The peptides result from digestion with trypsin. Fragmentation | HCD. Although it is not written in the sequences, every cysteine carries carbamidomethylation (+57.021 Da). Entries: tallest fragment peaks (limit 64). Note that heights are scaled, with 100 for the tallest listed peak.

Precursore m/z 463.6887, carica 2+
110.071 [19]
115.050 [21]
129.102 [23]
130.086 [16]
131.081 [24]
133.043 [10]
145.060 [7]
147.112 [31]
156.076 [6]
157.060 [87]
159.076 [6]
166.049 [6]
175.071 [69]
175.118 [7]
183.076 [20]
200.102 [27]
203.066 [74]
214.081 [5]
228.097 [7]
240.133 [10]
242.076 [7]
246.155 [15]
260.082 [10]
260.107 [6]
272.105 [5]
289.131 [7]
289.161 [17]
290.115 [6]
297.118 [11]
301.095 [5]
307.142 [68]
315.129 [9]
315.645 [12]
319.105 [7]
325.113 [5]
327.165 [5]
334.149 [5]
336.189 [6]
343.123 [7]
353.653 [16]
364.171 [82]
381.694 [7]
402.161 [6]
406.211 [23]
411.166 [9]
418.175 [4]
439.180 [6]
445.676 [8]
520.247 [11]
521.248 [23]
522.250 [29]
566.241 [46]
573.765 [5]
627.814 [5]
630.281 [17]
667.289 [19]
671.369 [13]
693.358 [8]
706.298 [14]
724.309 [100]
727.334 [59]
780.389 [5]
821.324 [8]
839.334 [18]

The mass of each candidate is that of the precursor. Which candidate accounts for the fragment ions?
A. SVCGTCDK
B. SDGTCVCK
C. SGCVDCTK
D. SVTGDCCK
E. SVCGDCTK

Candidate B, SDGTCVCK. Matched fragment ions of the b and y series: 2 for A, 9 for B, 3 for C, 3 for D and 2 for E.

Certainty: 0.99
Peak assignments:
  147.112 y1+ +K
  307.142 y2+ +C
  406.211 y3+ +V
  566.241 y4+ +C
  667.289 y5+ +T
  334.149 y5++
  724.309 y6+ +G
  839.334 y7+ +D
  203.066 b2+ +SD
  129.102 y1-H2O+
  130.086 y1-NH3+
  289.131 y2-H2O+
  290.115 y2-NH3+
  706.298 y6-H2O+
  353.653 y6-H2O++
  821.324 y7-H2O+
  411.166 y7-H2O++
  242.076 b3-H2O+
  343.123 b4-H2O+
  175.071 a2+
  131.081 int GT-CO
  159.076 int GT
  260.107 int CV
  301.095 int GTC-H2O
  319.105 int GTC
  418.175 int GTCV
  133.043 imm. C(cam)